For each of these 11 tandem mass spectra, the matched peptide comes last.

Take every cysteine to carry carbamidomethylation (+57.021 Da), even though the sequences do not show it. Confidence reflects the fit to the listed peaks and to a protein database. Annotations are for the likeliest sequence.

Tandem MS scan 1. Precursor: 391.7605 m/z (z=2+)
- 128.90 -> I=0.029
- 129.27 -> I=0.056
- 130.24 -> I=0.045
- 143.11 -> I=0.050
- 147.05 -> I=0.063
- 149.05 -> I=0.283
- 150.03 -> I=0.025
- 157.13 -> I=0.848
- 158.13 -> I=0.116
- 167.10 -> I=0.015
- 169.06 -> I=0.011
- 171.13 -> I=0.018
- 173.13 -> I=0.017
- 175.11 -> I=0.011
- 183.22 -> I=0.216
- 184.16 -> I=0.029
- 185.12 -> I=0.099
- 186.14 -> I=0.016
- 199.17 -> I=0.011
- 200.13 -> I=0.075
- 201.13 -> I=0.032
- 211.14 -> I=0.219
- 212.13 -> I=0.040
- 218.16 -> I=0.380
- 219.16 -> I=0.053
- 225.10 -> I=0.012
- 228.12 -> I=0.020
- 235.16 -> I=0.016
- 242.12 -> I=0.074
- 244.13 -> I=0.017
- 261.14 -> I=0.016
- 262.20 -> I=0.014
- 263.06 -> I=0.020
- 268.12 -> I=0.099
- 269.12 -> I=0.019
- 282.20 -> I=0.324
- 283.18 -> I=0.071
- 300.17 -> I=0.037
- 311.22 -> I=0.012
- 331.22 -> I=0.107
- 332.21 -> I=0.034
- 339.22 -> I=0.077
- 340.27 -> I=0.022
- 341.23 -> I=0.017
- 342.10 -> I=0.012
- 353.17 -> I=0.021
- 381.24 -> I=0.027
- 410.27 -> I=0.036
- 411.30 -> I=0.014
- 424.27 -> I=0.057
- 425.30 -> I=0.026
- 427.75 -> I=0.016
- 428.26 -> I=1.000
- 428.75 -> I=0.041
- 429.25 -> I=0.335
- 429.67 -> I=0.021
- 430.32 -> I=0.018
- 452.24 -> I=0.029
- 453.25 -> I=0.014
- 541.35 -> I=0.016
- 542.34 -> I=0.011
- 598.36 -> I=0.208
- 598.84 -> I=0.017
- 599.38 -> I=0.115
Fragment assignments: {"y1": 147.05, "y2": 218.16, "y3": 331.22, "y4": 428.26, "y6": 598.36, "b2": 185.12, "b3": 242.12, "b5": 452.24, "y2-H2O": 200.13, "y4-H2O": 410.27, "a2": 157.13, "a5": 424.27}
Possible sequences:
1. AIGIPLAK (prob. 0.99)
Molecular formula: C37H67N9O9
Protein: Carbamoyl phosphate synthase large chain (carB, Q110M4)
Location: 861-868

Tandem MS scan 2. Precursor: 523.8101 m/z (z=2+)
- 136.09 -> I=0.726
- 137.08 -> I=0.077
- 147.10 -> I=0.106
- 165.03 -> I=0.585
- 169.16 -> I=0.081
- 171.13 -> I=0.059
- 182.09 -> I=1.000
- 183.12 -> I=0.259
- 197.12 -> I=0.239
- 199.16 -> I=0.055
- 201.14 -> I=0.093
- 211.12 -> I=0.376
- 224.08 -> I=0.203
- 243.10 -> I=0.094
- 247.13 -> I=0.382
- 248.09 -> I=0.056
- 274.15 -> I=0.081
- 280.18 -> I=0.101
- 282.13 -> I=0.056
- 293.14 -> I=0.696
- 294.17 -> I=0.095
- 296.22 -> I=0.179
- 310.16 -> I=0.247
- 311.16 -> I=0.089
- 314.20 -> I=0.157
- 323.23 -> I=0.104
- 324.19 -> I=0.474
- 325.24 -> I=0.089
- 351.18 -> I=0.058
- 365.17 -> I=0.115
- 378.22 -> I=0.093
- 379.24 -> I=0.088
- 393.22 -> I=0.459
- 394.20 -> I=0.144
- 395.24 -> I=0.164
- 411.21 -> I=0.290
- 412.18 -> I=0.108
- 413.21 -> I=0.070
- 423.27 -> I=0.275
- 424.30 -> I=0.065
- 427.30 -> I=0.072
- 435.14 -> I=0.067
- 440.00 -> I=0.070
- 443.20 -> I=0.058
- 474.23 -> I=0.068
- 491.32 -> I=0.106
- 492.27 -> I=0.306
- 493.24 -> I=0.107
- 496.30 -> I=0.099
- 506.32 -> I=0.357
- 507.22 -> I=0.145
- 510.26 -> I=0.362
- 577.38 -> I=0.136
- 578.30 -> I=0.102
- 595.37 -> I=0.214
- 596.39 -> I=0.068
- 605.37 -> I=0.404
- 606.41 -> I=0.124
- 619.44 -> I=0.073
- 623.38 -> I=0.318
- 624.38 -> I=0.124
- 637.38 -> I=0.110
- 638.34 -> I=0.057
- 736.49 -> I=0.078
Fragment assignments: {"y1": 182.09, "b2": 197.12, "b3": 310.16, "b4": 423.27, "b5": 510.26, "b6": 623.38, "b7": 736.49, "b5-H2O": 492.27, "b6-H2O": 605.37, "a2": 169.16, "a3": 282.13, "a4": 395.24, "a6": 595.37, "imm Y": 136.09, "b5-H2O isotope": 493.24, "b6-H2O isotope": 606.41}
Possible sequences:
1. VPIISLIEY (prob. 0.99)
Molecular formula: C51H83N9O14
Protein: Adenine phosphoribosyltransferase (apt, Q119D0)
Location: 162-170

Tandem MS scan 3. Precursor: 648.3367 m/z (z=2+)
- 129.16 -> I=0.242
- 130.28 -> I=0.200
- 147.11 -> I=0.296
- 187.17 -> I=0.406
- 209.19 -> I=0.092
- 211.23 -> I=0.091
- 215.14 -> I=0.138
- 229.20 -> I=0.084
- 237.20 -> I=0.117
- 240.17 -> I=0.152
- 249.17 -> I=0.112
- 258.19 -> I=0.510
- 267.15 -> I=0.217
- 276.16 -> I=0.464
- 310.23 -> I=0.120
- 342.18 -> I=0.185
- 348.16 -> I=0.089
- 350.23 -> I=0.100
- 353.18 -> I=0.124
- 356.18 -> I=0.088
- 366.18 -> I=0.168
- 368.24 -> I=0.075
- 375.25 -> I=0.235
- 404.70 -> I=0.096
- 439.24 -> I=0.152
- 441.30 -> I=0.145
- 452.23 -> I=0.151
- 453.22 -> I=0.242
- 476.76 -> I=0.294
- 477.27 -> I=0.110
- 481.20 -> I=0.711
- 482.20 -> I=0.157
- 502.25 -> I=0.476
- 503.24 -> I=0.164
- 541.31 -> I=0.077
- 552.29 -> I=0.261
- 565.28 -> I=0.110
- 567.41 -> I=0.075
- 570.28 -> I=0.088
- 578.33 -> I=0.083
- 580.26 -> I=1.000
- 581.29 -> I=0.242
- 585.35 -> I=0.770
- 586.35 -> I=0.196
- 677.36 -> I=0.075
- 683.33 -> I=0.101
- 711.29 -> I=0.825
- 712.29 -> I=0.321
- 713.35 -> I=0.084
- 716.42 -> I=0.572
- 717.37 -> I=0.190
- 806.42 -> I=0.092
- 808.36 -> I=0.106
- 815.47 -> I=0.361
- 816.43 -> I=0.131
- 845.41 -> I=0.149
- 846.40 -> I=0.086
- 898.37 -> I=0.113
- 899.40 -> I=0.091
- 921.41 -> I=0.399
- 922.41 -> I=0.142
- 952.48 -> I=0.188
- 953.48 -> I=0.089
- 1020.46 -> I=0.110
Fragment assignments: {"y1": 147.11, "y2": 276.16, "y3": 375.25, "y5": 585.35, "y6": 716.42, "y7": 815.47, "y8": 952.48, "y8^2": 476.76, "y9^2": 541.31, "b2": 215.14, "b4": 481.20, "b5": 580.26, "b6": 711.29, "b7": 808.36, "b8": 921.41, "b9": 1020.46, "y1-H2O": 129.16, "y2-H2O": 258.19, "y5-H2O": 567.41, "a2": 187.17, "a4": 453.22, "a5": 552.29, "a6": 683.33, "b4 isotope": 482.20, "b5 isotope": 581.29, "y5 isotope": 586.35, "b6 isotope": 712.29, "y6 isotope": 717.37, "y7 isotope": 816.43, "b8 isotope": 922.41, "y8 isotope": 953.48}
Possible sequences:
1. DVEHVMPLVEK (prob. 0.99)
Molecular formula: C57H94N14O18S
Protein: Inorganic pyrophosphatase (ppa, Q115M1)
Location: 153-163

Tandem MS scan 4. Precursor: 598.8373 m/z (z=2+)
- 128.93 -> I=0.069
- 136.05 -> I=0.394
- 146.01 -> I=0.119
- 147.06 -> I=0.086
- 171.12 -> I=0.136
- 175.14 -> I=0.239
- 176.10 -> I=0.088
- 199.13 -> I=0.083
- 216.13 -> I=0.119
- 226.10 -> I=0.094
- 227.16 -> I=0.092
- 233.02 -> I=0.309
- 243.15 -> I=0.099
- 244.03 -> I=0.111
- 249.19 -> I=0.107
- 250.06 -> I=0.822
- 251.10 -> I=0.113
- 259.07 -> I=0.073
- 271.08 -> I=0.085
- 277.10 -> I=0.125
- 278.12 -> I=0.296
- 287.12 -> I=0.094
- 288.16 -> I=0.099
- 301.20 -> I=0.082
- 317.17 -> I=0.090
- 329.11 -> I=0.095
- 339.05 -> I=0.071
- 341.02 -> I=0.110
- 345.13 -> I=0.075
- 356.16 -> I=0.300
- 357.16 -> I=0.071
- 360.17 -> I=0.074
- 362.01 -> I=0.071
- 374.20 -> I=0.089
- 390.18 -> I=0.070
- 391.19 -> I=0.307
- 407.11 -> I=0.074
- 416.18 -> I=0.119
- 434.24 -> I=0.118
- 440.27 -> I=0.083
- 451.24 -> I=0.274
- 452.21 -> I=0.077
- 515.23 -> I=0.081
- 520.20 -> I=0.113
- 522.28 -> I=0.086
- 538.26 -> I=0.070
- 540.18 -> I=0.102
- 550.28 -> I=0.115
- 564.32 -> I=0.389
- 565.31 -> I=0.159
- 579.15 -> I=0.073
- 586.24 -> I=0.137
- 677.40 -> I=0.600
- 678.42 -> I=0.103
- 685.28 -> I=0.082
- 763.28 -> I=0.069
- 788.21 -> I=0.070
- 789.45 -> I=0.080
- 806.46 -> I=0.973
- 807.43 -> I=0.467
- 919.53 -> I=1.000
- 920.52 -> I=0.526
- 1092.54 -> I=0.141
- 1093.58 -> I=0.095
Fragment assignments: {"y1": 175.14, "y2": 288.16, "y3": 451.24, "y4": 564.32, "y5": 677.40, "y5^2": 339.05, "y6": 806.46, "y7": 919.53, "b2": 278.12, "b3": 391.19, "b4": 520.20, "y2-NH3": 271.08, "y3-NH3": 434.24, "y6-NH3": 789.45, "b3-NH3": 374.20, "a2": 250.06, "imm Y": 136.05, "y3 isotope": 452.21, "y4 isotope": 565.31, "y5 isotope": 678.42, "y6 isotope": 807.43, "y7 isotope": 920.52}
Possible sequences:
1. NYLELIYLR (prob. 0.99)
Molecular formula: C57H89N13O15
Protein: Glyoxalase-like domain-containing protein (Tery_3671, Q10YE2)
Location: 52-60

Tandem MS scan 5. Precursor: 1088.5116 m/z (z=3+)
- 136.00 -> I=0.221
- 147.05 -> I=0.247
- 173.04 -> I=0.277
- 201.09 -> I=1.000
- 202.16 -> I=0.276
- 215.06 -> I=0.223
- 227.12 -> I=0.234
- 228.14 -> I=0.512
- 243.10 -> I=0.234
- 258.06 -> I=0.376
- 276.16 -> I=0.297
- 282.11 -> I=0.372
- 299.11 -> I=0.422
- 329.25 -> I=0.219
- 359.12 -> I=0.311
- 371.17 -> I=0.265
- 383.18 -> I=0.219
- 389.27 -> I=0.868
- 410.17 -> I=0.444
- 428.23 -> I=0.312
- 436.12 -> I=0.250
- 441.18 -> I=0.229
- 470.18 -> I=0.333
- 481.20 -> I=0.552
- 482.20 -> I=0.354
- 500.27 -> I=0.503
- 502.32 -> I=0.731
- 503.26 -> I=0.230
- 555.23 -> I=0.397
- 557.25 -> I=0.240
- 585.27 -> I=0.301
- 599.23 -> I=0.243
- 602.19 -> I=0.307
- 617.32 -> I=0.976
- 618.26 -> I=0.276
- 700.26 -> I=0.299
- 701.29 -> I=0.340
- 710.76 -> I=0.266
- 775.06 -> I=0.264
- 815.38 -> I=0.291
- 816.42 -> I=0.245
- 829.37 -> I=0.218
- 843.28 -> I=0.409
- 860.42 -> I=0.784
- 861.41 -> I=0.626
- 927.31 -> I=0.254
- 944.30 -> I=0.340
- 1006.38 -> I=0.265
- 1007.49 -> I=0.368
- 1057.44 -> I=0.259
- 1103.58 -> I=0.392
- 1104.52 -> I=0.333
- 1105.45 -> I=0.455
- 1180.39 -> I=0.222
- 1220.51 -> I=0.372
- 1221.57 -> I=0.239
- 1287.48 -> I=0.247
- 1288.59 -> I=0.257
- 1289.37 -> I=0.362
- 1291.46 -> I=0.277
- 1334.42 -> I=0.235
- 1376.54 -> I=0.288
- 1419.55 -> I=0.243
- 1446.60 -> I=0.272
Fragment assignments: {"y1": 147.05, "y2": 276.16, "y3": 389.27, "y4": 502.32, "y5": 617.32, "y7": 860.42, "y9": 1103.58, "y11": 1288.59, "y13": 1446.60, "y21^2": 1180.39, "b2": 201.09, "b4": 428.23, "y3-H2O": 371.17, "b3-H2O": 282.11, "b4-H2O": 410.17, "b5-H2O": 481.20, "a2": 173.04, "imm Y": 136.00, "y4 isotope": 503.26, "y5 isotope": 618.26, "y9 isotope": 1104.52}
Possible sequences:
1. EAVQAYLEDSHFNVDVASNANEGWDILEK (prob. 0.90)
Molecular formula: C143H211N37O51
Protein: Two component transcriptional regulator, LuxR family (Tery_4491, Q10W97)
Location: 19-47

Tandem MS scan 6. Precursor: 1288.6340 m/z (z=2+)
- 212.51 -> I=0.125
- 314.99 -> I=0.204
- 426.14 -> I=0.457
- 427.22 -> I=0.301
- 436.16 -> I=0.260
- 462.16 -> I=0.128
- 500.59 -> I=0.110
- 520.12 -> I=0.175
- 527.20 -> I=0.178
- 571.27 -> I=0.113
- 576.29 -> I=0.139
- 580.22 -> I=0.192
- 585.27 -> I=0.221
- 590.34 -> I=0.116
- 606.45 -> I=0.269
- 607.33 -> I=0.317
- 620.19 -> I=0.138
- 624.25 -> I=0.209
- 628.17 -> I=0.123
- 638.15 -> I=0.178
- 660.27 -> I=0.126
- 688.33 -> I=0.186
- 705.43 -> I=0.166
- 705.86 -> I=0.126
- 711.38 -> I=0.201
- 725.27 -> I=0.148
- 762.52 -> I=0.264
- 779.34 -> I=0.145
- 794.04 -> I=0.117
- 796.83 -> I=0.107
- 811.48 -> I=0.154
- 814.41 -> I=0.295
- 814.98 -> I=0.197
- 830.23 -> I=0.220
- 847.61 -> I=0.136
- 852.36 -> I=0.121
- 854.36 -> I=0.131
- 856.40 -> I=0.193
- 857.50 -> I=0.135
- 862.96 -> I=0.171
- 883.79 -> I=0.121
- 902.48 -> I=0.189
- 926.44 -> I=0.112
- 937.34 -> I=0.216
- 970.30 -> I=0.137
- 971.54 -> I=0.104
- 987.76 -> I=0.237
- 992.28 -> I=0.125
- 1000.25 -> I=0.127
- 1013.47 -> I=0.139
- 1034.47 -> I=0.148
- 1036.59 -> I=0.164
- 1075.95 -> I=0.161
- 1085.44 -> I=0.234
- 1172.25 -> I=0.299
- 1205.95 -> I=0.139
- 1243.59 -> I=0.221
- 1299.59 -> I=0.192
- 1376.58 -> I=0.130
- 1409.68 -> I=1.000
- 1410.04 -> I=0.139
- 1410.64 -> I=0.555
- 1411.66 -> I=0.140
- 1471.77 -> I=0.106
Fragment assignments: {"y5": 585.27, "y9": 1085.44, "y12": 1409.68, "y15^2": 862.96, "b4": 426.14, "b6": 624.25, "b8": 852.36, "b6-NH3": 607.33, "y12^2 or b7-H2O": 705.43}
Possible sequences:
1. (-17.03)-QEGQPTVETTIPNLDKQEAQPNR (prob. 0.90)
Molecular formula: C108H174N32O41
Protein: Sulfite reductase [ferredoxin] (Tery_3544, Q10YP3)
Location: 777-799

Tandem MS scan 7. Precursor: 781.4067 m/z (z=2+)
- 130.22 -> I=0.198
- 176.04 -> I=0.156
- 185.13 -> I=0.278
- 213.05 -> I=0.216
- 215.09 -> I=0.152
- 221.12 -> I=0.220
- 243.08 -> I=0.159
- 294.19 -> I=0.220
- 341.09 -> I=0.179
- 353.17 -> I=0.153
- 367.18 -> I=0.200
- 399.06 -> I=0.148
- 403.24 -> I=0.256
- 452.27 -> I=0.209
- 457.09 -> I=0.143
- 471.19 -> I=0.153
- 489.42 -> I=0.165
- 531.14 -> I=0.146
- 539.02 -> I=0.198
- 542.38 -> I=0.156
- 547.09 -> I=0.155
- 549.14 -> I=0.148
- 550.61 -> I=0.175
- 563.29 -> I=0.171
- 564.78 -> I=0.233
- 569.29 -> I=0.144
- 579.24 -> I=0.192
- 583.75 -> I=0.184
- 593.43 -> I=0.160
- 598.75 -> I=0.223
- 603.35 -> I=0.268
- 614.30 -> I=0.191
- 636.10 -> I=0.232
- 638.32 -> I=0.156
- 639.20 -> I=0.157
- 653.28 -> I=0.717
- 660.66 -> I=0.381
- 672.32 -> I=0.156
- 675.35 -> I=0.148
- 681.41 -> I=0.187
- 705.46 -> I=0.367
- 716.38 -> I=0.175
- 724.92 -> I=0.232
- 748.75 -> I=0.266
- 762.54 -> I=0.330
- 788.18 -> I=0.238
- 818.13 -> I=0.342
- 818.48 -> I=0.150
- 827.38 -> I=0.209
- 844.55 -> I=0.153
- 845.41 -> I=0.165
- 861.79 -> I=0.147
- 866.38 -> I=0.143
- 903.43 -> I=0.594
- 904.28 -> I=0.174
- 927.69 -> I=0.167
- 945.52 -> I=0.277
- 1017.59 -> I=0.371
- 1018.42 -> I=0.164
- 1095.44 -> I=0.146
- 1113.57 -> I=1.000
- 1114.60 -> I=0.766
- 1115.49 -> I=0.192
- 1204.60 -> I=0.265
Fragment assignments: {"y5": 603.35, "y6": 716.38, "y7": 844.55, "y8": 945.52, "y11": 1204.60, "y12^2": 660.66, "y13^2": 724.92, "b2": 243.08, "a2": 215.09}
Possible sequences:
1. IEDGTTTQLSQQIK (prob. 0.90)
Molecular formula: C65H112N18O26
Protein: Tetratricopeptide TPR_2 (Tery_2671, Q111G1)
Location: 441-454

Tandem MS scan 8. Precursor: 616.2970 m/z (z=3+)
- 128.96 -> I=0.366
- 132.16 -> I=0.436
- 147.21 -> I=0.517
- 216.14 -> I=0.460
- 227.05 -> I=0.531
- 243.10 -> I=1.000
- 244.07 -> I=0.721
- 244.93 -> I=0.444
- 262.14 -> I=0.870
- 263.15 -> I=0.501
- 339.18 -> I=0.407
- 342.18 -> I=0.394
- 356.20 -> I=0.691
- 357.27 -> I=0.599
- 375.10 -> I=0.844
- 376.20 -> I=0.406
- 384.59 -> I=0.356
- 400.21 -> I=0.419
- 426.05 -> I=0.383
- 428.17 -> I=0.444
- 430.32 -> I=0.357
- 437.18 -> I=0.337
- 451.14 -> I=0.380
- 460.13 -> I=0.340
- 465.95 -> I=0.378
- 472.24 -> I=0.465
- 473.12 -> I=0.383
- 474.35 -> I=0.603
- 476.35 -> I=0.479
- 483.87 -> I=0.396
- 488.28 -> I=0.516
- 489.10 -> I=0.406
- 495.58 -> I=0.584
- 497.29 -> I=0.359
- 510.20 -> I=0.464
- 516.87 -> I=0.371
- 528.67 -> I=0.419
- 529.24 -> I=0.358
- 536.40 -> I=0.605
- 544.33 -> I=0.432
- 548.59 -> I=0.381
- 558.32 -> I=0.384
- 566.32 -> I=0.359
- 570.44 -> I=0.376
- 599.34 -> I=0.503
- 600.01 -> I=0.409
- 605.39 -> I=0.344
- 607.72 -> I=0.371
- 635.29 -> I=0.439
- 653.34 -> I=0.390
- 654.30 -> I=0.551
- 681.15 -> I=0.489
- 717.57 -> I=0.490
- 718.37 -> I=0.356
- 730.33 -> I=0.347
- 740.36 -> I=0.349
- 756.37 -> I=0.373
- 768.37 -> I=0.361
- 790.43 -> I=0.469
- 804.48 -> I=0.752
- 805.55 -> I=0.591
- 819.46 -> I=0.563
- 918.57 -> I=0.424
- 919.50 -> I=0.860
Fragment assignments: {"y1": 147.21, "y2": 262.14, "y3": 375.10, "y4": 488.28, "y6": 717.57, "y7": 804.48, "y8": 918.57, "y9^2": 510.20, "b2": 243.10, "b3": 356.20}
Possible sequences:
1. NQIDQDNTNSTQIIDK (prob. 0.99)
Molecular formula: C74H123N23O32
Protein: DUF4382 domain-containing protein (Tery_2785, Q110V8)
Location: 29-44

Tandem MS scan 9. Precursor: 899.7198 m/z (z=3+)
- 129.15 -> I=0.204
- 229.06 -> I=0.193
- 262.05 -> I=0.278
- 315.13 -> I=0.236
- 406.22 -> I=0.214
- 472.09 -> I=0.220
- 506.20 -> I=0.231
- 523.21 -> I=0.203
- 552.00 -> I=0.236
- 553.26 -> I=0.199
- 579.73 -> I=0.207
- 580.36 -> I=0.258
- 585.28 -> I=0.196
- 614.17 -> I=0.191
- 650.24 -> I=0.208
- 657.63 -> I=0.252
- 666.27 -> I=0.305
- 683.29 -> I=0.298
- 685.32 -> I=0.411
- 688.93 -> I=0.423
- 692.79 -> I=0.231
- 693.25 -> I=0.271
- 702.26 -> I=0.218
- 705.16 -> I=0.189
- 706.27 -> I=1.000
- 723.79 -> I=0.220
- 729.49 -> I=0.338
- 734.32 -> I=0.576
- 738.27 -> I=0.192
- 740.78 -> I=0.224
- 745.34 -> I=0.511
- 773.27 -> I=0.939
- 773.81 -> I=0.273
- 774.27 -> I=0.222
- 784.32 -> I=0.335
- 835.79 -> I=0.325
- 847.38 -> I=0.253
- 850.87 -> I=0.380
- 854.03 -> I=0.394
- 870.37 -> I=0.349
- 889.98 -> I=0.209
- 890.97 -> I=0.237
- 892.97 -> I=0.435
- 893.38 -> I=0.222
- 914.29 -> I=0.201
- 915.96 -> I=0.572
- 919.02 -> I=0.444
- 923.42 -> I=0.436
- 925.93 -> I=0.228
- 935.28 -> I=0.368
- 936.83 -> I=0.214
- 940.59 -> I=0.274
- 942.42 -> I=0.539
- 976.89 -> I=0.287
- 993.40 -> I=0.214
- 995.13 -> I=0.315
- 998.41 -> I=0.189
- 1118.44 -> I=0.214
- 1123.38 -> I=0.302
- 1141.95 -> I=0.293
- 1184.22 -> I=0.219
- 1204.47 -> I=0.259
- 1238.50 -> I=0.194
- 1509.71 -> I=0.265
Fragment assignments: {"y4": 523.21, "y5": 683.29, "y6": 784.32, "y9": 1123.38, "y13^2": 773.27, "y4-NH3": 506.20, "b7-H2O": 745.34, "y2 or b2": 262.05}
Possible sequences:
1. NFTGIDDPYEPPNNPEITCCTDK (prob. 0.90)
Molecular formula: C114H169N29O43S2
Protein: Adenylyl-sulfate kinase (cysC, Q113Z6)
Location: 132-154

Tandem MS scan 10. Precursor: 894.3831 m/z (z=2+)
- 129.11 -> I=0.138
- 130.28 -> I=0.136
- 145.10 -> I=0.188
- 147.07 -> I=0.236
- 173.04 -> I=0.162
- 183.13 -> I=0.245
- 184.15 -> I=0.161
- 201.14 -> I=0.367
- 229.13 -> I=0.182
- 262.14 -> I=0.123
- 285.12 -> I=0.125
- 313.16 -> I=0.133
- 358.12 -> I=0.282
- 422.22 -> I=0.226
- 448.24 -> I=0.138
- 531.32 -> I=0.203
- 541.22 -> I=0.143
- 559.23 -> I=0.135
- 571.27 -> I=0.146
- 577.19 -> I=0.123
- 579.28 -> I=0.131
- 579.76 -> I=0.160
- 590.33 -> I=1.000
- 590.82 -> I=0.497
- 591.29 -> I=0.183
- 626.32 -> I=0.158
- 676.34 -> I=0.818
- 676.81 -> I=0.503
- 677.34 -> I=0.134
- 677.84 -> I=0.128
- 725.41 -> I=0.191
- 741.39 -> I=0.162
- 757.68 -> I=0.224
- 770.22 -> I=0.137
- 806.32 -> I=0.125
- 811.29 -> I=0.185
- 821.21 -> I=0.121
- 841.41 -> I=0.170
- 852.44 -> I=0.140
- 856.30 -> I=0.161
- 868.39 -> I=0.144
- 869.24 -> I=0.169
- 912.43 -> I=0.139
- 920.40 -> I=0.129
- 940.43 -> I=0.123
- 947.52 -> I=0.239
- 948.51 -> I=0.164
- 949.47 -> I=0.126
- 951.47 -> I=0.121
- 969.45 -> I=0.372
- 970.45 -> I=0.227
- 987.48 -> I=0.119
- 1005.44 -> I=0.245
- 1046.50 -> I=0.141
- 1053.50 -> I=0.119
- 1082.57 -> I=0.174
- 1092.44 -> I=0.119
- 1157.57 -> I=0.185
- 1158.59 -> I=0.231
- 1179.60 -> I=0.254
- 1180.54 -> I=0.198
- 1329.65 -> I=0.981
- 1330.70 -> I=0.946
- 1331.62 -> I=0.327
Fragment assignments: {"y1": 147.07, "y2": 262.14, "y3": 448.24, "y4": 577.19, "y6": 868.39, "y7": 1005.44, "b2": 229.13, "b3": 358.12, "b7": 920.40, "y1-H2O": 129.11, "y4-H2O": 559.23, "y7-H2O": 987.48, "a2": 201.14}
Possible sequences:
1. VEEYFDHYQEWDK (prob. 0.90)
Molecular formula: C83H106N18O27
Protein: Alpha-glucosidase (Tery_4624, Q10VX8)
Location: 17-29

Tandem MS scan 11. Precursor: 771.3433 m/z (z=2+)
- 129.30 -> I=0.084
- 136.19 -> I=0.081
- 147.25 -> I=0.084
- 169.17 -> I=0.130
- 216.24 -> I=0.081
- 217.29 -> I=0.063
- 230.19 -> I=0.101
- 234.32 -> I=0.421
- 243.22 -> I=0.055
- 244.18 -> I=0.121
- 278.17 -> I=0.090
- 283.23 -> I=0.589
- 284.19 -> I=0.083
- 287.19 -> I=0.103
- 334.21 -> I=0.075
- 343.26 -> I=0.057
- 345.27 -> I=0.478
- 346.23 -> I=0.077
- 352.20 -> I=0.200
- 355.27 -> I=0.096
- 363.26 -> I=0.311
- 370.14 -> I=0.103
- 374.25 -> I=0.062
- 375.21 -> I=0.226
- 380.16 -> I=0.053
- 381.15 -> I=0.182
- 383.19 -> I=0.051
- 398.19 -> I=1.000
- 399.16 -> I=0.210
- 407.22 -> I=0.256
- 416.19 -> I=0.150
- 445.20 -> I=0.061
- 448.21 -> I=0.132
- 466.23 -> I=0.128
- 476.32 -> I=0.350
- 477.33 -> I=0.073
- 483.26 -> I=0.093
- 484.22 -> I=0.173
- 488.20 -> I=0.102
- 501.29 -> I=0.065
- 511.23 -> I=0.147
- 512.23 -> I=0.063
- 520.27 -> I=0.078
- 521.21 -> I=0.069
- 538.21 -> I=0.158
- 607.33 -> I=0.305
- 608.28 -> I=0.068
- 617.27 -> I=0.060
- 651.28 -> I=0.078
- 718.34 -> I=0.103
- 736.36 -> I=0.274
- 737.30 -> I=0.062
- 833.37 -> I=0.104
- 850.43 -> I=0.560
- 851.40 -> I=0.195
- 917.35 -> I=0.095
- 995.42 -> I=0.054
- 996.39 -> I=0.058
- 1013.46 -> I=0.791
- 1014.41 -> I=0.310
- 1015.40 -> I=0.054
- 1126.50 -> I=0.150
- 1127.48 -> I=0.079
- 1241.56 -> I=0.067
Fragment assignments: {"y1": 147.25, "y2": 234.32, "y3": 363.26, "y4": 476.32, "y5": 607.33, "y6": 736.36, "y7": 850.43, "y8": 1013.46, "y9": 1126.50, "y10": 1241.56, "b4": 416.19, "y2-H2O": 216.24, "y6-H2O": 718.34, "y7-NH3": 833.37, "y8-H2O": 995.42, "y8-NH3": 996.39, "b2-H2O": 169.17, "b3-H2O": 283.23, "b4-H2O": 398.19, "b5-H2O": 511.23, "b8-H2O": 917.35, "a5": 501.29, "imm Y": 136.19, "y4 isotope": 477.33, "y5 isotope": 608.28, "y6 isotope": 737.30, "y7 isotope": 851.40, "y8 isotope": 1014.41, "y9 isotope": 1127.48}
Possible sequences:
1. EGNDLYNEMIESK (prob. 0.99)
Molecular formula: C64H100N16O26S
Protein: ATP synthase subunit beta (atpD, Q10Z38)
Location: 198-210

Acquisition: Source organism: Trichodesmium erythraeum IMS101. The sample was digested using trypsin. The instrument used was Orbitrap Fusion. MS2 resolution: low (0.5 m/z tolerance).